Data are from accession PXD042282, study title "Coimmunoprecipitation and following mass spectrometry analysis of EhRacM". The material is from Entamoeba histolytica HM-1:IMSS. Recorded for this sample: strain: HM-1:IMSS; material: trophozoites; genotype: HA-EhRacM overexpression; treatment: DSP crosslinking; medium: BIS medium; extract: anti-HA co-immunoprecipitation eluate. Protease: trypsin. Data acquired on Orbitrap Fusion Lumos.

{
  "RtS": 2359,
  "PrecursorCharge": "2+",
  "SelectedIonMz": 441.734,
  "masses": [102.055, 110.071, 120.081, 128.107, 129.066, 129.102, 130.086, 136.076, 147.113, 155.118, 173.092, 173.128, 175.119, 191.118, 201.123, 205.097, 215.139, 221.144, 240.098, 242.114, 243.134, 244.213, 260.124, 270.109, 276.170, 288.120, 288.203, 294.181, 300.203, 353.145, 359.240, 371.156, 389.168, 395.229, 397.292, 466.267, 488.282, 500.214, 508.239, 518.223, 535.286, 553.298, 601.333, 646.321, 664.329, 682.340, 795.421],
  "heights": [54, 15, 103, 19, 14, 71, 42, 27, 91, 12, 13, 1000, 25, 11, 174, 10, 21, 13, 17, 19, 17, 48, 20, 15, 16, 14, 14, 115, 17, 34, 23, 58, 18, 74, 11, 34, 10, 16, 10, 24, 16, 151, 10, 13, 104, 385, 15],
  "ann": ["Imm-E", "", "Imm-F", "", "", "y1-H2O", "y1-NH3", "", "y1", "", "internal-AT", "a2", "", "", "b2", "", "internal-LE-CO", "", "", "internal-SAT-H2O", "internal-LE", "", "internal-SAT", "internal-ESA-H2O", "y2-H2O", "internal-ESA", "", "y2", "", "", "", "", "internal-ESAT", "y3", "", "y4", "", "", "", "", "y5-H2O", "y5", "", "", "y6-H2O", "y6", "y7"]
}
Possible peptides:
- SLESATFK (confident, 99%)
Monoisotopic mass: 881.4494 Da
Cleavages seen: 7 of 7
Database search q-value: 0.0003
Residues whose order the peaks leave open: none